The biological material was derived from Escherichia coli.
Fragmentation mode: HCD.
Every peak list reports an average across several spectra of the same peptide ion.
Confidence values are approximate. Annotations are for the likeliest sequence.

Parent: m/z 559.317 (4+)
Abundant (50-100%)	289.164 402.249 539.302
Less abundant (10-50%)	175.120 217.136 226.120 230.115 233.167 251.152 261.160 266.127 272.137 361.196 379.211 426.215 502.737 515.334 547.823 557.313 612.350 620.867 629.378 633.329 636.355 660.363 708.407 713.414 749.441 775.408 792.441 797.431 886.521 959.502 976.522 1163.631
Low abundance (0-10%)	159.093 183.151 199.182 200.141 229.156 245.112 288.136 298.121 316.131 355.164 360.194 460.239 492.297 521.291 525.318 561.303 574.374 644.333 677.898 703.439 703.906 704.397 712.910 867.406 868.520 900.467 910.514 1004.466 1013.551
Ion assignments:
  159.093 immonium W
  175.120 y1+
  226.120 int. QP
  251.152 int. IH
  266.127 int. HQ
  272.137 y2-NH3+
  288.136 a2+
  289.164 y2+
  298.121 b2-H2O+
  316.131 b2+
  379.211 int. IHQ
  402.249 y3+
  426.215 b3-H2O+
  492.297 int. LIHQ
  515.334 y4+
  525.318 int. WKIP
  539.302 b4-H2O+
  557.313 b4+
  574.374 int. PLLIH
  612.350 y5-NH3+
  620.867 b10-H2O++
  629.378 y5+
  636.355 b5-H2O+
  712.910 b12-H2O++
  713.414 b12-H2O++ iso1
  749.441 b6-H2O+
  775.408 y6-NH3+
  792.441 y6+
  959.502 y8-NH3+
  976.522 y8+
Sequence: EWKIPLLIHQPSYNLLNR - 0.99
PTMs: none | Protein match: L-glyceraldehyde 3-phosphate reductase (gpr, Q46851) | Protein positions: 184-201 | Taxon: Escherichia coli | Order taken from the database: E1-W2, K3-I4, P5-Q10, P11-S12